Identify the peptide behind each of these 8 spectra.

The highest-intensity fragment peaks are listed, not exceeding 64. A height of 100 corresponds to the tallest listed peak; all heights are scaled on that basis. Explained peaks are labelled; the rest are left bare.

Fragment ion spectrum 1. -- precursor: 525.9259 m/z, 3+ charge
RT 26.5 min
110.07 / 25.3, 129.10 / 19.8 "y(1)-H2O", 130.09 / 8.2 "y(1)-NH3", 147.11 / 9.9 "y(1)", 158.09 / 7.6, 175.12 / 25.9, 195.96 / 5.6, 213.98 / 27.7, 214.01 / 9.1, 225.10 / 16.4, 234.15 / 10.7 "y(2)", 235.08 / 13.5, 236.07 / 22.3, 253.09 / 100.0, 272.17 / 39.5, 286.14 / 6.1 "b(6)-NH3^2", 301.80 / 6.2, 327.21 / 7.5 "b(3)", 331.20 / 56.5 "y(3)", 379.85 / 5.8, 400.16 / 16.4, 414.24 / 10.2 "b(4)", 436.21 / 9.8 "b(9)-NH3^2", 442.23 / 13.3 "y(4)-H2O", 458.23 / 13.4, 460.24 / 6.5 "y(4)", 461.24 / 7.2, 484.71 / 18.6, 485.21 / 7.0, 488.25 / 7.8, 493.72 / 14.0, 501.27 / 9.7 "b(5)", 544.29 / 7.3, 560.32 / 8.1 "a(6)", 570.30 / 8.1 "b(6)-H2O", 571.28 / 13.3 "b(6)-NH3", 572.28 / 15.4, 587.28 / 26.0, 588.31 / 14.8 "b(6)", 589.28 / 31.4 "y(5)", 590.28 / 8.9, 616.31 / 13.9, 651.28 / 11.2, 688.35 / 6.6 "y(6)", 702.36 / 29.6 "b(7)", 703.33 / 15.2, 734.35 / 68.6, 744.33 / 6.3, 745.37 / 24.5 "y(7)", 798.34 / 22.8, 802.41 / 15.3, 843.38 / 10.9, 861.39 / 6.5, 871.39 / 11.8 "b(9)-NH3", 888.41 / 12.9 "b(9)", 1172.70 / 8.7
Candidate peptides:
1. RGISSSNEGVEEPSK	almost certain

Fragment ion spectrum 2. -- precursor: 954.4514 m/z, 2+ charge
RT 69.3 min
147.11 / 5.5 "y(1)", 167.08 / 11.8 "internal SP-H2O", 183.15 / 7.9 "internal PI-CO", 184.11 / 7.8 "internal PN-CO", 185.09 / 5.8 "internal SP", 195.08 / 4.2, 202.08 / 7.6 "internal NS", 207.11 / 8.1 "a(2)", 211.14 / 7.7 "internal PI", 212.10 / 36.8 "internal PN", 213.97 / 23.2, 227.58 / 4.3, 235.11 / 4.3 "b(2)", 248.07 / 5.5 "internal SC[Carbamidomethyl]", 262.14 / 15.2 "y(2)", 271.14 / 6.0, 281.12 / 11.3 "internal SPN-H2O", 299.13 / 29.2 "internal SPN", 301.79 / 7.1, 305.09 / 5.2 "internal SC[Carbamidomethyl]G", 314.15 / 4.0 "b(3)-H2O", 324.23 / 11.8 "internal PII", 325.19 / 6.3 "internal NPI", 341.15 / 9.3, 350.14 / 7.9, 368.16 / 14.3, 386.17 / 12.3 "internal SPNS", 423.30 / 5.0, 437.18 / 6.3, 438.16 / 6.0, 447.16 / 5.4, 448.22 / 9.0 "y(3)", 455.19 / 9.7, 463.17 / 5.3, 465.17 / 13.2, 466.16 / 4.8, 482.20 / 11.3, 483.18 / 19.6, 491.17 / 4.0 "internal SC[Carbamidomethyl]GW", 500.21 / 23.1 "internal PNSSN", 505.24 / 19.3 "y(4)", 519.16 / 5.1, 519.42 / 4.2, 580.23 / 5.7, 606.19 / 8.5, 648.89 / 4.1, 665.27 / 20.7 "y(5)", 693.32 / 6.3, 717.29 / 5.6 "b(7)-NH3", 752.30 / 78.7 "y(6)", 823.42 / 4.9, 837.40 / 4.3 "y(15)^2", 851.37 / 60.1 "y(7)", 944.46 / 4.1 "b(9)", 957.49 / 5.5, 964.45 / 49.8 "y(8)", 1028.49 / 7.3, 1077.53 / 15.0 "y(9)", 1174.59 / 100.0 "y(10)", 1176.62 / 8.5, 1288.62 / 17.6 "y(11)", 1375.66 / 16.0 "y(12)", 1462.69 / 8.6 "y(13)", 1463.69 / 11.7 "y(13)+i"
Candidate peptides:
1. FSPNSSNPIIVSC[Carbamidomethyl]GWDK	almost certain

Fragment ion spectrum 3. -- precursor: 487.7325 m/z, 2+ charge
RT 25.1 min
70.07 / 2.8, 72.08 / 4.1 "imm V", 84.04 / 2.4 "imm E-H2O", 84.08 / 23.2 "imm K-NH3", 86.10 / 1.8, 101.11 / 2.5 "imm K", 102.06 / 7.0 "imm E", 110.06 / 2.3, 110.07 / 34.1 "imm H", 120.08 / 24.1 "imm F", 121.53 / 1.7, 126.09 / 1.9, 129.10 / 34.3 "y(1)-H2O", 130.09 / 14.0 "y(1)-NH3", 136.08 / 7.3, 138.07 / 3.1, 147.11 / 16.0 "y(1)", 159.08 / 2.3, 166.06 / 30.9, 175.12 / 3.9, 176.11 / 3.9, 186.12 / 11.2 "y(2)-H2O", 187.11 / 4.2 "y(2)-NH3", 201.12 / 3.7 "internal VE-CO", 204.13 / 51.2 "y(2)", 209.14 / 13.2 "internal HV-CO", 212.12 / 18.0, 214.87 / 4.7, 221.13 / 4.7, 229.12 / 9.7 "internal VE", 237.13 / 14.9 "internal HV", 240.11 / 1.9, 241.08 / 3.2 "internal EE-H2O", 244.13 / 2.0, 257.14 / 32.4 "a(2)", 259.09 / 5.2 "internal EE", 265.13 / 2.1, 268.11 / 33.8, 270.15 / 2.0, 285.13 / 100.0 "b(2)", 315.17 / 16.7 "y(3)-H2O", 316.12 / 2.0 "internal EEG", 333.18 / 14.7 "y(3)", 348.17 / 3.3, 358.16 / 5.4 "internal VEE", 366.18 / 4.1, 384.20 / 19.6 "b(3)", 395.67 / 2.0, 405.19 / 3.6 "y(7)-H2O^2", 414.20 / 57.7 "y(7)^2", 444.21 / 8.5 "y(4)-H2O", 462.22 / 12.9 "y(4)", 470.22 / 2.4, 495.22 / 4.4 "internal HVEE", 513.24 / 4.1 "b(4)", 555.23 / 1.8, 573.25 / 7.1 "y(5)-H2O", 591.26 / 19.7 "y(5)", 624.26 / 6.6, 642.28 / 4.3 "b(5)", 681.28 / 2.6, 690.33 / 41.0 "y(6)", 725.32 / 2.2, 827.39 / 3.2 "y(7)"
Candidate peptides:
1. FHVEEEGK	almost certain

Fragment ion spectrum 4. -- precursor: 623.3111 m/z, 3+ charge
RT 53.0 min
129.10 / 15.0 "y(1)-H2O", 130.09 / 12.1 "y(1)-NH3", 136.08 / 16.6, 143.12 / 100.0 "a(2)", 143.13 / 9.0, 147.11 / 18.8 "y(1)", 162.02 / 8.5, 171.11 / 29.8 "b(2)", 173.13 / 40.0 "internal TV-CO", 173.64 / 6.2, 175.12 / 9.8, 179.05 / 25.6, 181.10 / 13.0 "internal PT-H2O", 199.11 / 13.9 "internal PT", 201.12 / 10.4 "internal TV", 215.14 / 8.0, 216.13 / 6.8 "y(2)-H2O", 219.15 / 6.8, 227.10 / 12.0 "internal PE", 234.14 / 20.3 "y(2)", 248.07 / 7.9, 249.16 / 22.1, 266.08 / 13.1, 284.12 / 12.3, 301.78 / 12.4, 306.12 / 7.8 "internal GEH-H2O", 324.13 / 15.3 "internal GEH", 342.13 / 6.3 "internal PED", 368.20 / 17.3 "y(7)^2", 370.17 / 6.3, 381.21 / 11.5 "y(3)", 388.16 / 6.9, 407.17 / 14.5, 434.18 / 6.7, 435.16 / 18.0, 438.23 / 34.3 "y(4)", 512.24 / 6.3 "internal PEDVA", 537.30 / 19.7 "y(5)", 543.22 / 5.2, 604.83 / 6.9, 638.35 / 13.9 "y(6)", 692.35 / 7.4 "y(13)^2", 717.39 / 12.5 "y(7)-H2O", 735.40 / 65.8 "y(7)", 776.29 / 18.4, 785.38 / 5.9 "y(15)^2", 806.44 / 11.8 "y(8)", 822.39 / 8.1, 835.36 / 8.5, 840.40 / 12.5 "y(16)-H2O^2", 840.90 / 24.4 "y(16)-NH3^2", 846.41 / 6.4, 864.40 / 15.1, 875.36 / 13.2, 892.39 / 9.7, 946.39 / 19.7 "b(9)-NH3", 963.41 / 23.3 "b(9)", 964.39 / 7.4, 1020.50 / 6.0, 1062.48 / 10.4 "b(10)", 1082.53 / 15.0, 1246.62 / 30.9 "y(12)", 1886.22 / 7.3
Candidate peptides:
1. GIQGEHPEDVAPTVGFSK	almost certain

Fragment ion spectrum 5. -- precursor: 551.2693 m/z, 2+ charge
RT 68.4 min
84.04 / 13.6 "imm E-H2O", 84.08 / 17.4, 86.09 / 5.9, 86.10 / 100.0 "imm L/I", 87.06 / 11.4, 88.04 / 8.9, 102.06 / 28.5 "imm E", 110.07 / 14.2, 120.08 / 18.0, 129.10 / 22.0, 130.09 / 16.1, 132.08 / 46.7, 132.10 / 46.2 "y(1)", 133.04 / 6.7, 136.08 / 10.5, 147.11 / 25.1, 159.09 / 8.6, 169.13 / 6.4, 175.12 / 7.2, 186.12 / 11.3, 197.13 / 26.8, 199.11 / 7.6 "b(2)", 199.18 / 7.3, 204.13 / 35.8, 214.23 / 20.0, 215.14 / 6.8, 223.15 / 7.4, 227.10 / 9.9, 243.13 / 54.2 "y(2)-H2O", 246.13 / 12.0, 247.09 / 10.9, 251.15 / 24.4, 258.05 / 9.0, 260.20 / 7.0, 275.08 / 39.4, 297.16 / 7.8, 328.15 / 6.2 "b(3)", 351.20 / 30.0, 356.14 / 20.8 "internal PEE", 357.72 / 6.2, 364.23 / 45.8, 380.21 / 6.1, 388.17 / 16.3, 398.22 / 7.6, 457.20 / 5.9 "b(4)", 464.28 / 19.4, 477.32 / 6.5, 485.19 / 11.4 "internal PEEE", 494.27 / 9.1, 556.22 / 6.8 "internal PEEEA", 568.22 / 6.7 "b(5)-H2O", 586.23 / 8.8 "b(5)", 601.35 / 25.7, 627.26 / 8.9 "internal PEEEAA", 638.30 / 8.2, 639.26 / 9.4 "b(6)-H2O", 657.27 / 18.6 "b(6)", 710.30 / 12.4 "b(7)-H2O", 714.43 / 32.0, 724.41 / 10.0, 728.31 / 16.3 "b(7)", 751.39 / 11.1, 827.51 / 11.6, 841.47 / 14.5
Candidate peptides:
1. TPEEEAALEL	almost certain
Apparently also in the isolation window: NC[Carbamidomethyl]ILHLFGK, 2+, precursor 551.30. Ions: y(1) 147.11; y(2) 204.13; b(2) 275.08; y(3) 351.20; b(3) 388.17; y(4) 464.28; y(5) 601.35; y(6) 714.43; b(6) 751.39

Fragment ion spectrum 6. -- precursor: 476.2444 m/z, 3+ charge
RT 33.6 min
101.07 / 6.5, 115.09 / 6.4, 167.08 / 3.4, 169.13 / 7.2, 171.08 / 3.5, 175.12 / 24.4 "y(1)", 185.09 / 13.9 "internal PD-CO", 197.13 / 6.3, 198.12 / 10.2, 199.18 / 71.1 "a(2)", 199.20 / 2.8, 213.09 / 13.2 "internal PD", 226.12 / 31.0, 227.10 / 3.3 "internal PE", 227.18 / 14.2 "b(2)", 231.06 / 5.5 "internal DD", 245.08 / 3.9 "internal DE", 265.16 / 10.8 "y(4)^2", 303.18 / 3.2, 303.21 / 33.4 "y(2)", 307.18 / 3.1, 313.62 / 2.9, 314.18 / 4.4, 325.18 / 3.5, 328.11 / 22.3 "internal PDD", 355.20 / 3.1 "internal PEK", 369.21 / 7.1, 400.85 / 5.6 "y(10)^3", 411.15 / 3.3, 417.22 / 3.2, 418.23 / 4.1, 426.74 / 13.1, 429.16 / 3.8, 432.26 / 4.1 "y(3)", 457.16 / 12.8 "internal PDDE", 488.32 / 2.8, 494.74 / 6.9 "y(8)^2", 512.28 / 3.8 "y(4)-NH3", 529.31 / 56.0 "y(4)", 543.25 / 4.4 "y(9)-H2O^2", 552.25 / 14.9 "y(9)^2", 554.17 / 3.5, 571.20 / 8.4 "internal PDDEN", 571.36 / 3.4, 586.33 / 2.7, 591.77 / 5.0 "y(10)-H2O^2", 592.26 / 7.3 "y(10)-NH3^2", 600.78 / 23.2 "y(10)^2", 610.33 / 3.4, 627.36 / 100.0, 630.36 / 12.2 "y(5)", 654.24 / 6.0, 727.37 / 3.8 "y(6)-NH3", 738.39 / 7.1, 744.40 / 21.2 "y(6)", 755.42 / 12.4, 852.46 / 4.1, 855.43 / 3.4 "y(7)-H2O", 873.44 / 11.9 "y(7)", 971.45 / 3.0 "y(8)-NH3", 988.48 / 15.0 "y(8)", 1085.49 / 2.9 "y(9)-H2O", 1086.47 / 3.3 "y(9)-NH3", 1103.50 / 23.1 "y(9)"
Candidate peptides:
1. LLPDDENTPEKR	almost certain
Apparently also in the isolation window: VPQPLNQR, 2+, precursor 476.27. Ions: b(2) 197.13; y(2) 303.18; b(3) 325.18; y(3) 417.22; y(5) 627.36; y(6) 755.42; y(7) 852.46

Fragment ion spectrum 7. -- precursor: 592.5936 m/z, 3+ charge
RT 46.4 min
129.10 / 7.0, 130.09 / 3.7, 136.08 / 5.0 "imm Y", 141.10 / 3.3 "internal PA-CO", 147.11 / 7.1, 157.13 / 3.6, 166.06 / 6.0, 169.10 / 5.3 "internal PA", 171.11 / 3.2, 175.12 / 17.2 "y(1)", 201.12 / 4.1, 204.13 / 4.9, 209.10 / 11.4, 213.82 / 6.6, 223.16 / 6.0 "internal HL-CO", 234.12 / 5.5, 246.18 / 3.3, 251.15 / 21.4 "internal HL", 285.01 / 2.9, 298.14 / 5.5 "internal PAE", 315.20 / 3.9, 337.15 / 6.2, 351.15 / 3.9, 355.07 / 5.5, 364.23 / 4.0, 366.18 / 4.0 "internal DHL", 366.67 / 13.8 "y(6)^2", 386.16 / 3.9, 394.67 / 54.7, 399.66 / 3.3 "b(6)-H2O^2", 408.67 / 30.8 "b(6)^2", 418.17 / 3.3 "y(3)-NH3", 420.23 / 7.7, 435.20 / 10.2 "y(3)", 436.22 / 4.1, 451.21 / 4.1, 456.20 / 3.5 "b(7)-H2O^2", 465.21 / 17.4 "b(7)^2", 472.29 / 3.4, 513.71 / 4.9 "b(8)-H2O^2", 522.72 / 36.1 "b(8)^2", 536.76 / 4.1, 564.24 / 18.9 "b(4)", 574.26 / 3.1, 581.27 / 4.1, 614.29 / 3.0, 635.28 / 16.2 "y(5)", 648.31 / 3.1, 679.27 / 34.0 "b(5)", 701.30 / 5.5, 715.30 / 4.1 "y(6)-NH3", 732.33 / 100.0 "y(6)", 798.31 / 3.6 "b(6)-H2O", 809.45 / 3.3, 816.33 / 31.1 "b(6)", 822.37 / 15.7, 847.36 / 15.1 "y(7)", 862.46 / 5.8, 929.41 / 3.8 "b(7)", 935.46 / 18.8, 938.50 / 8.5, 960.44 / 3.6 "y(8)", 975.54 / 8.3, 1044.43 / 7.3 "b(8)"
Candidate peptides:
1. DERYDHLDPAEMER	almost certain

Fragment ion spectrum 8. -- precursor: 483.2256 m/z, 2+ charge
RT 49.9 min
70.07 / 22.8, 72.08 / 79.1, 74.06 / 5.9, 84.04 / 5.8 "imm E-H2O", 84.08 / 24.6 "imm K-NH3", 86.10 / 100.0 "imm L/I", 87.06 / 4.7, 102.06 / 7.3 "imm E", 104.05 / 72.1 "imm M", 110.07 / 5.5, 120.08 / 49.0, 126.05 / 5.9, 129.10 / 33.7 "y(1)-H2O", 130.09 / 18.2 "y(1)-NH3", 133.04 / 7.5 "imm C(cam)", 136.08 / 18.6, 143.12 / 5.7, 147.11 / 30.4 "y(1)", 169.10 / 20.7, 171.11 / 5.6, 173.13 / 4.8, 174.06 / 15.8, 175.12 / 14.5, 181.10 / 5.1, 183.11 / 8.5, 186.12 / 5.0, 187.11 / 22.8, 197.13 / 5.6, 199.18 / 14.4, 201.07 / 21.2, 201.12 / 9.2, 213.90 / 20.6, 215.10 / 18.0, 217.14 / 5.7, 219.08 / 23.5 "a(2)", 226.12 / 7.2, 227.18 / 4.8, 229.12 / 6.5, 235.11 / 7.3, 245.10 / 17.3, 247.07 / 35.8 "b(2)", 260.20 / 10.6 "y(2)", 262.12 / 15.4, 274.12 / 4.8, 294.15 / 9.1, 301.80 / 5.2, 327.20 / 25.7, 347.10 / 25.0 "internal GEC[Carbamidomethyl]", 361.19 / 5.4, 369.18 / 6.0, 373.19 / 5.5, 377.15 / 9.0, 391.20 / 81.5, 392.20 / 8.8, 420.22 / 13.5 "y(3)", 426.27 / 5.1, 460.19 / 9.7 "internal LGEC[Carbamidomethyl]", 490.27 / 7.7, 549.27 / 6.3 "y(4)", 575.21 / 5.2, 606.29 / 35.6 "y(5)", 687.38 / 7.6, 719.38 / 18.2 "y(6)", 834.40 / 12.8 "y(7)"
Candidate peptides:
1. MDLGEC[Carbamidomethyl]LK	almost certain

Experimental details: The study covers Bos taurus and Mus musculus. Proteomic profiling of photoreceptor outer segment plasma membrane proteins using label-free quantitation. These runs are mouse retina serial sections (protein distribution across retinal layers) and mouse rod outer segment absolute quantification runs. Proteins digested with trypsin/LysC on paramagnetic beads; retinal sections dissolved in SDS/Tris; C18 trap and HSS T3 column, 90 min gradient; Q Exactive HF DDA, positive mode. Enzyme: trypsin. Acquisition: HCD on Q Exactive HF.